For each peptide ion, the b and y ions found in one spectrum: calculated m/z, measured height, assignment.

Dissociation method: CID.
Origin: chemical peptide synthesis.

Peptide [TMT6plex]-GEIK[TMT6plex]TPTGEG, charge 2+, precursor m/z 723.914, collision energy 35
287.192 3 b1
416.234 19 b2
460.204 10 y5
494.316 27 b5++
529.318 9 b3
542.842 1 b6++
561.251 6 y6
580.822 1 y9++
593.366 42 b7++
621.877 22 b8++
686.398 100 b9++
886.576 11 b4
918.509 15 y7
987.624 14 b5
1031.593 16 y8
1160.636 4 y9

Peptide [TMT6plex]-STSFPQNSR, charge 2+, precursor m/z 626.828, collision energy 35
252.630 2 y4++
262.151 6 y2
301.156 2 y5++
317.202 19 b1
374.690 5 y6++
376.194 5 y3
418.250 17 b2
468.730 2 y8++
504.252 9 y4
505.282 49 b3
601.305 57 y5
652.350 100 b4
748.374 21 y6
749.403 11 b5
835.406 26 y7
877.462 33 b6
936.453 38 y8
991.505 16 b7
1078.537 23 b8

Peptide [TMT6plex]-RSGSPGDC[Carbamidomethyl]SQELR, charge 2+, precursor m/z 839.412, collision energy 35
288.203 9 y2
386.271 2 b1
443.733 3 b7++
523.748 2 b8++
531.238 2 y9++
545.304 1 y4
603.264 1 y11++
617.357 3 b4
631.293 1 b10++
632.336 3 y5
646.780 3 y12++
695.815 9 b11++
714.410 1 b5
752.357 13 b12++
771.431 11 b6
792.367 100 y6
886.458 75 b7
907.394 1 y7
1061.468 9 y9
1133.521 2 b9
1205.521 7 y11
1261.579 2 b10
1292.554 8 y12
1390.622 15 b11
1503.706 16 b12

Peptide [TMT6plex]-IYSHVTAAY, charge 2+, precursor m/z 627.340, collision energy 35
253.118 2 y2
343.254 2 b1
365.708 10 b4++
415.242 12 b5++
425.203 2 y4
465.766 21 b6++
501.285 48 b7++
524.271 1 y5
536.803 100 b8++
593.350 2 b3
730.409 7 b4
829.477 13 b5
930.525 2 b6

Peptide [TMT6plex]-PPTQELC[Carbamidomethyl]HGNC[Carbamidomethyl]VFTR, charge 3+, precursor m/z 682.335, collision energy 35
276.167 4 y2
423.235 11 y3
424.276 2 b2
427.203 1 y7++
495.732 49 y8++
522.303 9 y4
525.323 10 b3
575.748 22 y9++
596.803 12 b8++
625.313 19 b9++
632.290 25 y10++
653.382 24 b4
682.334 1 y5
696.811 4 y11++
760.840 3 y12++
762.350 20 b11++
782.425 69 b5
796.377 24 y6
811.884 15 b12++
853.398 100 y7
859.891 9 y14++
885.419 17 b13++
895.509 43 b6
935.943 17 b14++
990.457 46 y8
1055.539 47 b7
1150.488 18 y9
1263.572 3 y10

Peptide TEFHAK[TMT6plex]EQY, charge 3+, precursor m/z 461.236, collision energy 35
182.081 22 y1
231.098 22 b2
258.116 4 b4++
293.635 1 b5++
310.140 3 y2
378.166 2 b3
434.242 6 y5++
439.182 8 y3
472.264 9 b6++
502.772 6 y6++
515.225 3 b4
536.785 25 b7++
576.306 100 y7++
586.262 4 b5
600.814 60 b8++
640.827 11 y8++
867.477 3 y5

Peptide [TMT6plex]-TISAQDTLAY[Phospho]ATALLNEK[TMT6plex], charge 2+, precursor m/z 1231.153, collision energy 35
376.276 11 y1
444.302 11 b2
505.318 8 y2
531.334 12 b3
602.371 12 b4
619.361 28 y3
730.430 17 b5
732.445 28 y4
845.529 100 y5
916.567 22 y6
930.471 1 y14++
946.504 21 b7
1009.506 1 y16++
1017.614 23 y7
1059.588 26 b8
1066.048 2 y17++
1088.651 33 y8
1130.625 25 b9
1331.681 20 y9
1373.655 16 b10
1402.718 27 y10
1444.692 12 b11
1515.802 13 y11
1545.740 3 b12
1616.850 55 y12
1729.861 15 b14
1731.877 11 y13
1842.945 15 b15
1930.972 6 y15
1956.988 4 b16

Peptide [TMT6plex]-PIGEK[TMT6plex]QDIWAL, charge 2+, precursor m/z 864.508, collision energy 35
440.307 2 b2
492.318 2 b5++
497.328 1 b3
556.347 4 b6++
613.861 100 b7++
626.371 4 b4
670.403 23 b8++
745.388 1 y6
763.443 30 b9++
798.961 51 b10++
983.629 3 b5
1102.646 3 y7
1111.688 1 b6
1226.714 2 b7
1288.710 4 y9
1339.799 3 b8

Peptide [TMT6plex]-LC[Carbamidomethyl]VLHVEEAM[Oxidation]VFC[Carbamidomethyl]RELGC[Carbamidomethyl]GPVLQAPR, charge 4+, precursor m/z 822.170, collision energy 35
272.172 1 y2
343.209 5 y3
390.740 2 y7++
419.251 1 y8++
426.752 26 b5++
471.267 5 y4
476.286 11 b6++
484.930 1 y13+++
499.266 3 y9++
503.285 4 b2
527.777 5 y10++
538.273 2 y14+++
540.807 11 b7++
584.352 8 y5
587.296 3 y15+++
602.353 12 b3
605.329 11 b8++
620.319 4 y16+++
640.847 15 b9++
648.840 3 y12++
664.002 6 b14+++
669.330 3 y17+++
683.420 8 y6
693.010 4 y18+++
707.016 25 b15+++
714.365 22 b10++
715.437 36 b4
726.891 4 y13++
736.024 4 y19+++
744.711 17 b16+++
763.899 22 b11++
780.473 18 y7
806.906 100 y14++
812.061 2 y21+++
836.069 2 b19+++
837.494 16 y8
852.496 10 b5
857.747 7 y22+++
868.419 3 b20+++
880.440 26 y15++
895.442 4 y23+++
901.442 7 b21+++
917.449 4 b13++
928.465 3 y24+++
929.974 19 y16++
939.137 6 b22+++
951.565 5 b6
981.808 5 y25+++
995.499 3 b14++
997.525 7 y9
1003.492 17 y17++
1005.502 10 b24+++
1037.853 2 b25+++
1039.011 18 y18++
1054.546 15 y10
1060.020 4 b15++
1080.607 3 b7
1103.532 14 y19++
1116.562 13 b16++
1145.073 6 b17++
1167.630 16 y11
1209.650 2 b8
1217.587 13 y21++
1225.089 2 b18++
1253.599 7 b19++
1286.117 2 y22++
1302.126 1 b20++
1342.659 1 y23++
1472.208 1 y25++

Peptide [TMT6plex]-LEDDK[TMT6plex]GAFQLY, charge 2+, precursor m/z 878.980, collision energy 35
343.254 4 b1
472.297 6 b2
530.308 4 b5++
558.819 4 b6++
585.821 1 y8++
587.324 31 b3
594.337 4 b7++
667.871 22 b8++
702.351 32 b4
731.901 100 b9++
1055.609 16 y7
1059.609 2 b5
1170.636 11 y8
1187.667 2 b7
1285.663 2 y9
1334.736 2 b8

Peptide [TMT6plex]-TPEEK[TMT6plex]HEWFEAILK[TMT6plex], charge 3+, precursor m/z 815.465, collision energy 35
301.726 1 y3++
331.218 31 b1
376.276 73 y1
401.765 1 y5++
475.300 76 y6++
489.360 66 y2
522.310 10 b5++
557.313 16 b3
568.339 5 y7++
590.840 51 b6++
602.444 40 y3
632.861 2 y8++
655.361 94 b7++
673.481 64 y4
686.356 24 b4
701.390 8 y9++
802.524 37 y5
821.935 17 b9++
880.019 23 y10++
886.456 56 b10++
921.975 3 b11++
944.540 20 y11++
949.592 48 y6
978.517 36 b12++
1009.062 2 y12++
1043.614 10 b5
1057.588 100 y13++
1135.671 77 y7
1180.673 1 b6
1264.714 16 y8
1309.715 2 b7
1401.773 12 y9

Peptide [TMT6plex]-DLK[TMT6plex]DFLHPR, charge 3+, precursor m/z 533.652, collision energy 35
175.119 3 y1
272.172 7 y2
345.197 10 b1
392.709 1 y6++
408.273 4 b3++
409.231 4 y3
458.281 2 b2
465.787 100 b4++
522.315 5 y4
539.321 12 b5++
571.338 3 y7++
595.863 31 b6++
627.880 29 y8++
664.392 38 b7++
669.383 41 y5
712.919 10 b8++
784.410 2 y6
930.566 2 b4
1190.719 2 b6

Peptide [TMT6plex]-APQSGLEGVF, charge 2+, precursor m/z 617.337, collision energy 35
301.207 28 b1
322.176 6 y3
451.219 17 y4
526.319 44 b3
564.303 6 y5
670.372 17 b5
708.356 6 y7
783.456 44 b6
912.499 33 b7
933.468 22 y9
969.520 100 b8